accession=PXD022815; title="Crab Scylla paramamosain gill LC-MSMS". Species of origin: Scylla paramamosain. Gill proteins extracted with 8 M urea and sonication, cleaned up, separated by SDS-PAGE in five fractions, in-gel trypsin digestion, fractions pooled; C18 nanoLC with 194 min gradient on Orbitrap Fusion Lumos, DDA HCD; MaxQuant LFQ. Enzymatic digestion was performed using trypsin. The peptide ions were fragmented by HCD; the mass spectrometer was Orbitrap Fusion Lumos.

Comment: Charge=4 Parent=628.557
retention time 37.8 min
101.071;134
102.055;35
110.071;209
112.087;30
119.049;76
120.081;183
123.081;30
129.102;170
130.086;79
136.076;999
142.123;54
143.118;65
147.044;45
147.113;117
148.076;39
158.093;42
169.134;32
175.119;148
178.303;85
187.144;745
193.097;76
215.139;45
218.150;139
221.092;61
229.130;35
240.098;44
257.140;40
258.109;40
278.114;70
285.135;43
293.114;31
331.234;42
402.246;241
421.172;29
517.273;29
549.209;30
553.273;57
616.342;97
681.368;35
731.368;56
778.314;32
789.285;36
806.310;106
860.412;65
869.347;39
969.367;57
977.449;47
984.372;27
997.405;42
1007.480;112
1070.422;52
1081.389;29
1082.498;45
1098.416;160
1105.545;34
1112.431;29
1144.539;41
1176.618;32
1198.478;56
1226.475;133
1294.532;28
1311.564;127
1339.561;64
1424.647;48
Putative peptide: YGGYFPSRPDKVHFEDVDGVAR, probability 90%
Elemental formula: C114H163N31O34
Matched intensity: 45%
Backbone bonds with an ion: 10 of 21
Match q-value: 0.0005
Species: Scylla paramamosain
Matched peaks:
101.071;134 ?
102.055;35 imm E
110.071;209 imm H
112.087;30 imm R-NH3
119.049;76 ?
120.081;183 imm F
123.081;30 ?
129.102;170 ?
130.086;79 ?
136.076;999 imm Y
142.123;54 ?
143.118;65 ?
147.044;45 ?
147.113;117 ?
148.076;39 ?
158.093;42 y(1)-NH3
169.134;32 ?
175.119;148 y(1)
178.303;85 ?
187.144;745 ?
193.097;76 a(2)
215.139;45 ?
218.150;139 ?
221.092;61 b(2)
229.130;35 y(2)-NH3
240.098;44 ?
257.140;40 int. HF-CO
258.109;40 ?
278.114;70 b(3)
285.135;43 int. HF
293.114;31 ?
331.234;42 ?
402.246;241 y(4)
421.172;29 ?
517.273;29 y(5)
549.209;30 ?
553.273;57 int. PSRPD
616.342;97 y(6)
681.368;35 int. PSRPDK
731.368;56 y(7)
778.314;32 ?
789.285;36 ?
806.310;106 ?
860.412;65 y(8)
869.347;39 ?
969.367;57 ?
977.449;47 ?
984.372;27 ?
997.405;42 ?
1007.480;112 y(9)
1070.422;52 ?
1081.389;29 ?
1082.498;45 ?
1098.416;160 ?
1105.545;34 ?
1112.431;29 ?
1144.539;41 y(10)
1176.618;32 ?
1198.478;56 ?
1226.475;133 ?
1294.532;28 ?
1311.564;127 ?
1339.561;64 ?
1424.647;48 ?